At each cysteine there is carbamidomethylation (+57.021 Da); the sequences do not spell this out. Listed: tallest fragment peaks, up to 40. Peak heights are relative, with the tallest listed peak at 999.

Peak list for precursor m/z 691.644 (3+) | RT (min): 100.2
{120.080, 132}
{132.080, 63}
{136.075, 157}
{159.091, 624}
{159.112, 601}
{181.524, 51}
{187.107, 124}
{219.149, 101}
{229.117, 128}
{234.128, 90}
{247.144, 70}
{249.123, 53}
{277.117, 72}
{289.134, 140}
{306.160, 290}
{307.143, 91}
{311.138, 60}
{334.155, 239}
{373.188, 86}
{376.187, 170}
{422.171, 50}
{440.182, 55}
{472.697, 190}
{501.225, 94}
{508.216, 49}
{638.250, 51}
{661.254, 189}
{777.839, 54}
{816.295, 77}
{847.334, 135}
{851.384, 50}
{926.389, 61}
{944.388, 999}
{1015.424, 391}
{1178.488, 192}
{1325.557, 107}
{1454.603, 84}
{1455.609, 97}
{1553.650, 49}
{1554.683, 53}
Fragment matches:
ion	m/z
Imm-F	120.08
Imm-Y	136.08
Imm-W	159.09
a2+	159.11
b2+	187.11
internal-FV-CO	219.15
internal-VE	229.12
internal-FV	247.14
internal-EF-CO	249.12
internal-EF	277.12
y2-H2O+	289.13
internal-WF-CO	306.16
y2+	307.14
internal-FY	311.14
internal-WF	334.16
b3+	373.19
internal-FVE	376.19
internal-EFY-H2O	422.17
internal-EFY	440.18
y7++	472.70
y4+	501.23
y8++	508.22
internal-PWCGH	638.25
y5+	661.25
y6+	847.33
y7+	944.39
y8+	1015.42
y9+	1178.49
y10+	1325.56
y11+	1454.60
y11+ iso1	1455.61
b12-H2O+	1554.68
Rank 1: SVWFVEFYAPWCGHCK
ID confidence: confident
Molecular formula: C99H129N23O23S2
Explained intensity: 92%
Backbone bonds with an ion: 11 of 15
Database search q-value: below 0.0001
Protein: protein disulfide-isomerase (TGME49_249270, S8G9U7)
Position in protein: 308-323
Protein's organism: Toxoplasma gondii
Observed mass: 2071.910 Da
Order not shown by the fragments: S1-V2, F4-V5, G13-H14, C15-K16

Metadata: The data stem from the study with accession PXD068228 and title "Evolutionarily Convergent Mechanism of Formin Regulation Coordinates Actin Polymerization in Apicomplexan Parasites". The sample was obtained from Toxoplasma gondii ME49. Sample conditions: strain: ME49; extract: in-gel tryptic digest. The proteins were cleaved with trypsin. Recorded on Orbitrap Eclipse.